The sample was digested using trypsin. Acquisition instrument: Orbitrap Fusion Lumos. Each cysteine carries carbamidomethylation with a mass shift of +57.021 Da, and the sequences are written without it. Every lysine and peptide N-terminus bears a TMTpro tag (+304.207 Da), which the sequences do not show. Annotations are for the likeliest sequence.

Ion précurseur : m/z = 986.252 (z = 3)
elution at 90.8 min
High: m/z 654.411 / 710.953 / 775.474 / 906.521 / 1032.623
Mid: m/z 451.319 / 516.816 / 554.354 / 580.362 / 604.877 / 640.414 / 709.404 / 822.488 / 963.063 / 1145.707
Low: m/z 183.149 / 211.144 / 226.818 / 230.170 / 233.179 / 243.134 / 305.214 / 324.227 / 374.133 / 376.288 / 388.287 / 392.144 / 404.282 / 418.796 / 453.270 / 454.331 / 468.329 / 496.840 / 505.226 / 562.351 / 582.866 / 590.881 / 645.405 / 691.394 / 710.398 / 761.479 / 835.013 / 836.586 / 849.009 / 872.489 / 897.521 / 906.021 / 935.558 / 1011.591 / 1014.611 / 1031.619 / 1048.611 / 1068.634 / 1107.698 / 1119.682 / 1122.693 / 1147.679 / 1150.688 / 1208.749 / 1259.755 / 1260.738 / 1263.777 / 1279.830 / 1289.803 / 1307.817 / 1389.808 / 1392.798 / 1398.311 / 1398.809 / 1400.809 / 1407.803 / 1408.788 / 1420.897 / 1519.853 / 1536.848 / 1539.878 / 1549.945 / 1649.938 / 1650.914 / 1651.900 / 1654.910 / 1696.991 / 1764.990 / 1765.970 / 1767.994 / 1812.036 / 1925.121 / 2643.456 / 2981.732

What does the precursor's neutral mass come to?
Mass (neutral) 2955.734 Da, computed as (m/z − 1.00728) × 3.

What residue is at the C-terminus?
Lysine (K)

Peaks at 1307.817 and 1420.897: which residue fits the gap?
A gap of 113.080 fits leucine or isoleucine (L/I), residue mass 113.084.

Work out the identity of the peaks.
183.149 = int. LP-CO | 211.144 = int. LP | 243.134 = int. IE | 305.214 = tag ion | 324.227 = int. LPL | 374.133 = int. EFD-H2O | 376.288 = a1+ | 392.144 = int. EFD | 404.282 = b1+ | 418.796 = b2++ | 451.319 = y1+ | 453.270 = int. PLLE | 468.329 = b3++ | 496.840 = b4++ | 505.226 = int. IEFD | 516.816 = y6++ | 554.354 = b5++ | 562.351 = y2-H2O+ | 580.362 = y2+ | 604.877 = b6++ | 645.405 = b7-H2O++ | 654.411 = b7++ | 691.394 = y3-H2O+ | 709.404 = y3+ | 710.953 = b8++ | 775.474 = b9++ | 822.488 = y4+ | 836.586 = b2+ | 849.009 = b10++ | 897.521 = b11-H2O++ | 906.521 = b11++ | 963.063 = b12++ | 1011.591 = b13++ | 1014.611 = y6-H2O+ | 1032.623 = y6+ | 1107.698 = b5+ | 1145.707 = y7+ | 1208.749 = b6+ | 1260.738 = y8+ | 1289.803 = b7-H2O+ | 1307.817 = b7+ | 1407.803 = y9+ | 1420.897 = b8+ | 1536.848 = y10+ | 1549.945 = b9+ | 1649.938 = y11+ | 1812.036 = b11+ | 1925.121 = b12+

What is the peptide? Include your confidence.
VKVGDTVIEFDLPLLEEK
Probability correct: 0.99

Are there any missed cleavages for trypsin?
Total missed: 1 (after K2).

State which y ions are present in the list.
y1, y2, y3, y4, y6, y7, y8, y9, y10 and y11.

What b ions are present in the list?
b1, b2, b3, b4, b5, b6, b7, b8, b9, b10, b11, b12 and b13.